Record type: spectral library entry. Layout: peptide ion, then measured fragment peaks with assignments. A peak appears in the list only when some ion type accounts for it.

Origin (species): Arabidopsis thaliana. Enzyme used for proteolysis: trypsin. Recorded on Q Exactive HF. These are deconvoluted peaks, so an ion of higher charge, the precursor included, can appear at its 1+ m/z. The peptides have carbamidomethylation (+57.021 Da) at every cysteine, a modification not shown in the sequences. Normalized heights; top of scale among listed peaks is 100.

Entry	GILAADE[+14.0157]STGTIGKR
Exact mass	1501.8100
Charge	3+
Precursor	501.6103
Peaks
115.087|5 int(AA-CO)
143.082|10 int(AA)
143.118|100 a2
157.134|23 int(LA-CO)
171.113|37 b2
175.119|22 y1
185.128|27 int(LA)
215.139|7 int(TI)
231.095|10 int(E[+14.0157]S)
256.165|6 int(LAA)
258.109|14 int(AAD)
259.093|5 int(DE[+14.0157])
284.196|20 b3
330.130|6 int(ADE[+14.0157])
360.235|15 y3
371.192|6 int(LAAD)
410.237|10 y8²⁺
472.760|6 y9-H2O²⁺
565.796|5 y11-H2O²⁺
574.367|5 y5
631.388|29 y6
732.435|32 y7
801.450|17 y8-H2O
819.468|50 y8
962.528|32 y9
1077.554|34 y10
1148.589|85 y11
1219.627|84 y12
1332.712|43 y13
Certainty: 85%